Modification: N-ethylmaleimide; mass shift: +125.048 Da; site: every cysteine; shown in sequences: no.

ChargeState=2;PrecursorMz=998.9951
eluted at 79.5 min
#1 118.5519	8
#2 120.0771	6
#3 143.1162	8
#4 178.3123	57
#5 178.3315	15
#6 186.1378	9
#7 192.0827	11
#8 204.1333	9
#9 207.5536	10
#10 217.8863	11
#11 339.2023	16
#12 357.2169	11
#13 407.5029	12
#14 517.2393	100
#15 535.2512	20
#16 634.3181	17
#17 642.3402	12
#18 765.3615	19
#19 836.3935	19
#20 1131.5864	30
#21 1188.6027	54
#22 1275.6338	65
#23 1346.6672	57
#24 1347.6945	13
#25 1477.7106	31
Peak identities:
204.13,y2 +GK
535.25,y4 +W[Oxidation]E
634.32,y5 +V
765.36,y6 +M
836.39,y7 +A
1131.59,y10 +PVV
1188.60,y11 +G
1275.63,y12 +S
1346.67,y13 +A
1477.71,y14 +M
357.22,b4
517.24,y4-H2O
339.20,b4-H2O
143.12,a2
Potential peptides:
1. GLVSYMASGPVVAMVW[Oxidation]EGK (0.65)
2. GLVSYMASGPVVAM[Oxidation]VWEGK (0.30)
These differ only in where the modification sits.
Measured neutral mass: 1995.976 Da

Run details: Organisms in this study: Yarrowia lipolytica and Rhodotorula toruloides. Recorded for this sample: strain: IFO0880; material: cells; method: label-free data-dependent acquisition, Orbitrap Fusion Lumos. For digestion, trypsin was used. Spectra were acquired by HCD fragmentation.